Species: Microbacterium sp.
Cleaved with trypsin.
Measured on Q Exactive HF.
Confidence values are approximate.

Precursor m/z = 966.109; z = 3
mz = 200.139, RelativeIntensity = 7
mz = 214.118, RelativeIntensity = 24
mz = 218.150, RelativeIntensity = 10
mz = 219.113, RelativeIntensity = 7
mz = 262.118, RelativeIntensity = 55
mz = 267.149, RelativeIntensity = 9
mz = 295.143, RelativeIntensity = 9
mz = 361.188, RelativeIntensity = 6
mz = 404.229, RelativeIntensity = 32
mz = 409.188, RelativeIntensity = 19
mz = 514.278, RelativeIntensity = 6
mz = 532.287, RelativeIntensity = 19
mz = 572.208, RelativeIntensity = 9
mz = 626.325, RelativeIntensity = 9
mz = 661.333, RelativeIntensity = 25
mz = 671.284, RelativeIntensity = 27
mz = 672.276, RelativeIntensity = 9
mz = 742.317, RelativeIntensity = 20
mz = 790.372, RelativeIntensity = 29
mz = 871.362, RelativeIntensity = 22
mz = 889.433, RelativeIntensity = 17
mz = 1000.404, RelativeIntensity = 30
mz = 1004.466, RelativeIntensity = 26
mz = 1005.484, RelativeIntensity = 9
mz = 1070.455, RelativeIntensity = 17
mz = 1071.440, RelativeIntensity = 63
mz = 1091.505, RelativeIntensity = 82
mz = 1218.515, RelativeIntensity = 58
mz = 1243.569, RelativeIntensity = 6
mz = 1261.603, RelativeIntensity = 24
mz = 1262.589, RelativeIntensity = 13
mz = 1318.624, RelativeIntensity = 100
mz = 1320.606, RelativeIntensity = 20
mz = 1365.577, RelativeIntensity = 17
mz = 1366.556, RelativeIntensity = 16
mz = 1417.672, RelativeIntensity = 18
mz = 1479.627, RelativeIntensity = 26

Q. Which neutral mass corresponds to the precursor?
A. Taking the proton mass 1.00728 off the m/z and then multiplying by 3 gives 2895.305 Da.

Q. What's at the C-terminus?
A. Lysine [K].

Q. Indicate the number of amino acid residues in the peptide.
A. It has 26 residues.

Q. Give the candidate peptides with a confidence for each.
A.
1. GDFDHVAEQ[+0.9840]AFFNVGGISDVEEQWAK, 99%

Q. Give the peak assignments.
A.
200.139 y2-H2O
214.118 NV internal
218.150 y2
219.113 AF internal
262.118 FN internal
267.149 FF-CO internal
295.143 FF internal
361.188 FNV internal
404.229 y3
409.188 FFN internal
514.278 y4-H2O
532.287 y4
572.208 b5
661.333 y5
671.284 b6
742.317 b7
790.372 y6
871.362 b8
889.433 y7
1000.404 b9
1004.466 y8
1071.440 b10
1091.505 y9
1218.515 b11
1261.603 y11
1318.624 y12
1365.577 b12
1417.672 y13
1479.627 b13

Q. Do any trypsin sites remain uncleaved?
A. Count: 0.